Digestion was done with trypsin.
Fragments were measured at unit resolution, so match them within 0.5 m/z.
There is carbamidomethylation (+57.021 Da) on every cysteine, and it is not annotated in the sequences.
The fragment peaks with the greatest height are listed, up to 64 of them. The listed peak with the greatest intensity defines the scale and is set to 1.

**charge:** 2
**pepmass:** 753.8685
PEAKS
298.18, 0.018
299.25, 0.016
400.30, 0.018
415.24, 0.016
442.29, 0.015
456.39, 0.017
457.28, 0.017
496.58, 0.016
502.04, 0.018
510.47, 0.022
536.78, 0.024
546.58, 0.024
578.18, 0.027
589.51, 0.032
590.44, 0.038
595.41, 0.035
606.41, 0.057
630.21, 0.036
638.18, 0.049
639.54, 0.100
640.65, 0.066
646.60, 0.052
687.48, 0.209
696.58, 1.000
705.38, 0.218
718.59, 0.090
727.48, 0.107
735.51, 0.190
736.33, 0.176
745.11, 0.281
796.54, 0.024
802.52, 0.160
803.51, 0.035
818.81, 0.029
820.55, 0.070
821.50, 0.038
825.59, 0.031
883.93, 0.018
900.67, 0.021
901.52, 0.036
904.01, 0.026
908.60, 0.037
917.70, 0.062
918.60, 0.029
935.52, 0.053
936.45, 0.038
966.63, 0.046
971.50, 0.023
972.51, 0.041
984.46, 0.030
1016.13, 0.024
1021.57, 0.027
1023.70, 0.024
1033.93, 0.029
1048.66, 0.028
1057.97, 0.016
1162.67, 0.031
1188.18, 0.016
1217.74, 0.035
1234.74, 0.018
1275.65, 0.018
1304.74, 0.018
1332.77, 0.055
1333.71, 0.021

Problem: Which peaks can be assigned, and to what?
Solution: 606.41 (y5), 705.38 (y6), 820.55 (y7), 935.52 (y8), 546.58 (y9²⁺), 696.58 (y12²⁺), 901.52 (b8), 1048.66 (b9), 1162.67 (b10), 1332.77 (b12), 589.51 (y5-NH3), 802.52 (b7 or y7-H2O), 745.11 (parent-H2O²⁺), 821.50 (y7 iso1), 936.45 (y8 iso1), 1333.71 (b12 iso1)

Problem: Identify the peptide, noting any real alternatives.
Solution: {"DVSNRDDVFNAVR": "99%"}